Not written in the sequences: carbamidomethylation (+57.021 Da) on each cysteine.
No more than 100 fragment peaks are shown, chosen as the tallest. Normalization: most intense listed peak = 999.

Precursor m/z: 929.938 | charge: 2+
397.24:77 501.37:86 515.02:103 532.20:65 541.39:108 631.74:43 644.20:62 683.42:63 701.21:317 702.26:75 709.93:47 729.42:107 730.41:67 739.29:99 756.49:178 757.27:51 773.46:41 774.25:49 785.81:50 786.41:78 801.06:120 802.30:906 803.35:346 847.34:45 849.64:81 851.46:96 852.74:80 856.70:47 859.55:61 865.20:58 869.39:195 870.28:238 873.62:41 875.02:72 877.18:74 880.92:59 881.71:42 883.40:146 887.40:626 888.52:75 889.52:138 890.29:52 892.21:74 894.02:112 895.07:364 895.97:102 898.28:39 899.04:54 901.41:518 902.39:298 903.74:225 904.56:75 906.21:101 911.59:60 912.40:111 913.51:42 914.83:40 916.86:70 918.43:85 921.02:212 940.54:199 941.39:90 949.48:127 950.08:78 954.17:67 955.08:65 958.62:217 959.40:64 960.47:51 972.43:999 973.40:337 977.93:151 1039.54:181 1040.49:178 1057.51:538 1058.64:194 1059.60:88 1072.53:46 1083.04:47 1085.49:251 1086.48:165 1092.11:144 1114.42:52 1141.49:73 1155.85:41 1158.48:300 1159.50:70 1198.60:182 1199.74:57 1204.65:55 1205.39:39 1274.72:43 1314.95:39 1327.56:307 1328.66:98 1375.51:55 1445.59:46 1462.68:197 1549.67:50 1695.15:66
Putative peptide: GTCNVELIAVTCGSSYK
Estimated probability: 99%
PTMs: only the fixed ones; Elemental formula: C77H127N21O28S2; Theoretical neutral mass: 1857.8601 Da; Share of listed intensity explained: 61%; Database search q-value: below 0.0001; Precursor neutral mass: 1857.861 Da
Annotated peaks: 397.24 is y3; 515.02 is b5-NH3; 532.20 is b5; 541.39 is y5; 644.20 is b6-NH3; 701.21 is y6; 702.26 is y6 isotope; 774.25 is b7; 802.30 is y7; 803.35 is y7 isotope; 869.39 is b8-H2O; 870.28 is b8-NH3; 883.40 is y8-H2O; 887.40 is b8; 888.52 is b8 isotope; 901.41 is y8; 902.39 is y8 isotope; 921.02 is precursor-H2O 2+; 972.43 is y9; 973.40 is y9 isotope; 1039.54 is b10-H2O; 1057.51 is b10; 1058.64 is b10 isotope; 1085.49 is y10; 1086.48 is y10 isotope; 1141.49 is b11-NH3; 1158.48 is b11; 1159.50 is b11 isotope; 1198.60 is y11; 1199.74 is y11 isotope; 1327.56 is y12; 1328.66 is y12 isotope; 1375.51 is b13; 1445.59 is b14-NH3; 1462.68 is b14; 1549.67 is b15

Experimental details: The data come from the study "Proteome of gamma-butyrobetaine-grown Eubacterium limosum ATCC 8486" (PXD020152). Taxonomy: Eubacterium limosum. Digestion of the proteins employed trypsin. The mass spectrometer used for acquisition was Orbitrap Fusion. The fragment scans are low resolution (about ±0.5 m/z).